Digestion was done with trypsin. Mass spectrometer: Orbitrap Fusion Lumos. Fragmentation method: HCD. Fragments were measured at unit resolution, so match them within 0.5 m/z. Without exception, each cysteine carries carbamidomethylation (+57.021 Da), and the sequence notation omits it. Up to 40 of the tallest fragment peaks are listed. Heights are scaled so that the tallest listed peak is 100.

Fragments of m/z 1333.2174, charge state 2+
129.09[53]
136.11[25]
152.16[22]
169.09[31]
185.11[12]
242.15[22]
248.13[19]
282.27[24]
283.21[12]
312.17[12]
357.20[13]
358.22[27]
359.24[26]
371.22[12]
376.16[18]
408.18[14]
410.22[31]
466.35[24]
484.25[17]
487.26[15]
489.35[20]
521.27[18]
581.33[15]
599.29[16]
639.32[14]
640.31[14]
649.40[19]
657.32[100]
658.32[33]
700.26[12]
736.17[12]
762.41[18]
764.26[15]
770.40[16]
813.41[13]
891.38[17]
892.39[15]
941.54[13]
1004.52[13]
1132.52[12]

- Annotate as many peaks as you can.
  129.09 y1-H2O
136.11 Y immonium
248.13 y2
358.22 y3-H2O
371.22 b3
376.16 y3
466.35 b4-H2O
484.25 b4
489.35 y4
581.33 b5-H2O
599.29 b5
639.32 y6-H2O
640.31 y6-NH3
657.32 y6
658.32 y6 isotope
762.41 b6
770.40 y7
891.38 b7
1004.52 b8
1132.52 b9

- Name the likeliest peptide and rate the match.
  ELKLDYELKPM[Oxidation]DFSGIIPALQTK (confident)

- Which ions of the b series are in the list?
  b3, b4, b5, b6, b7, b8 and b9.

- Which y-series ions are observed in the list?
  y2, y3, y4, y6 and y7.